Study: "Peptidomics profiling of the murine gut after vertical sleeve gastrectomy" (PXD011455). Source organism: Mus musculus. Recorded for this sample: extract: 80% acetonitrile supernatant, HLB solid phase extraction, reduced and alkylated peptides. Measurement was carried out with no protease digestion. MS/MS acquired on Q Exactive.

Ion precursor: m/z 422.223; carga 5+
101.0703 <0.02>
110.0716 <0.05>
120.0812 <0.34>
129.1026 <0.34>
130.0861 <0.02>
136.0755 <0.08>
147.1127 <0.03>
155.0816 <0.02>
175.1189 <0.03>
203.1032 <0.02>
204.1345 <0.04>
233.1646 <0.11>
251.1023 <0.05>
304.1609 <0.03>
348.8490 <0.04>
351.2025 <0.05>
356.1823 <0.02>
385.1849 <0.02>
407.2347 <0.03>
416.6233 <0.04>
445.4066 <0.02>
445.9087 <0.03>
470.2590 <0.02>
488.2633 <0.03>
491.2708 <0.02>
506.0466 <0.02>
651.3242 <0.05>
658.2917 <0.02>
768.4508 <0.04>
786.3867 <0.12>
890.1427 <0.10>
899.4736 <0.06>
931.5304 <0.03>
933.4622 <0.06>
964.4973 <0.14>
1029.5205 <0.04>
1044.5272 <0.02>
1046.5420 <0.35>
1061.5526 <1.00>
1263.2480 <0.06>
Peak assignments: y1 at 147.1127 | y2 at 204.1345 | y3 at 351.2025 | y4 at 488.2633 | y5 at 651.3242 | y8 at 964.4973 | y9 at 1061.5526 | b6 at 768.4508 | b8 at 1046.5420 | y1-H2O at 129.1026 | y1-NH3 at 130.0861 | y9-NH3 at 1044.5272 | b8-NH3 at 1029.5205 | a2 at 233.1646 | int. PG at 155.0816 | imm(Q) at 101.0703 | imm(H) at 110.0716 | imm(F) at 120.0812 | imm(Y) at 136.0755
Match: FLKNHKYDPGQKYHFGK [99%]
Explained intensity: 77%
Bond coverage: 8 of 16
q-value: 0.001
Source protein: Gastricsin (Pgc, Q9D7R7)
Protein positions: 42-58
Taxon: Mus musculus
Neutral mass: 2106.079 Da
Residues whose order the peaks leave open: F1-K6, Y7-D8, G10-K12